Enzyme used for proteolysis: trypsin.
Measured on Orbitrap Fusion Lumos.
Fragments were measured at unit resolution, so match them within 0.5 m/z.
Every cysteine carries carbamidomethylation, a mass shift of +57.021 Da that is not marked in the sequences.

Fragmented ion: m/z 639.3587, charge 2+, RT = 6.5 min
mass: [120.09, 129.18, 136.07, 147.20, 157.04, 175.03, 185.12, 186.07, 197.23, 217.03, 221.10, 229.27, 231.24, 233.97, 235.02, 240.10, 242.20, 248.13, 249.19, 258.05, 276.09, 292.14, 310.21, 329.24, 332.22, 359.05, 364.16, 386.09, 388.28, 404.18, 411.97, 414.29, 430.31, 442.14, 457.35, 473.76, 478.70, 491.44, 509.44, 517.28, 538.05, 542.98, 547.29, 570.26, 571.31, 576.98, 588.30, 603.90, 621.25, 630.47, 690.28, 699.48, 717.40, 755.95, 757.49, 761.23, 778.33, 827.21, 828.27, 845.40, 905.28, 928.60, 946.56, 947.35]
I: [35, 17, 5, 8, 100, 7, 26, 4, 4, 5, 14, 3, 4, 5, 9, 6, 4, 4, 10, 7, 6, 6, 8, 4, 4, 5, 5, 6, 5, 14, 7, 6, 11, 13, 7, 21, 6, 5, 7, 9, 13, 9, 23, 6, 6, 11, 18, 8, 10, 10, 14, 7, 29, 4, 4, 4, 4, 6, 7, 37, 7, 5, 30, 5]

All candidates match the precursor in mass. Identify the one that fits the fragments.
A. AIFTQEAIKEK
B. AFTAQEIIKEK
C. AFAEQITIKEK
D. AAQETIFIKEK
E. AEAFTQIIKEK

A. Counting the matched b and y ions gives 16 for A, 7 for B, 8 for C, 7 for D and 8 for E.

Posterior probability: 0.99
Interpreted peaks:
mz,ion
120.09,imm(F)
147.20,y1
157.04,a2
185.12,b2
258.05,y2-18
276.09,y2
332.22,b3
386.09,y3-18
404.18,y3
473.76,y8(2+)
517.28,y4
547.29,y9(2+)
570.26,y5-18
571.31,y5-17
588.30,y5
603.90,y10(2+)
630.47,precursor-18(2+)
690.28,b6
717.40,y6
761.23,b7
845.40,y7
946.56,y8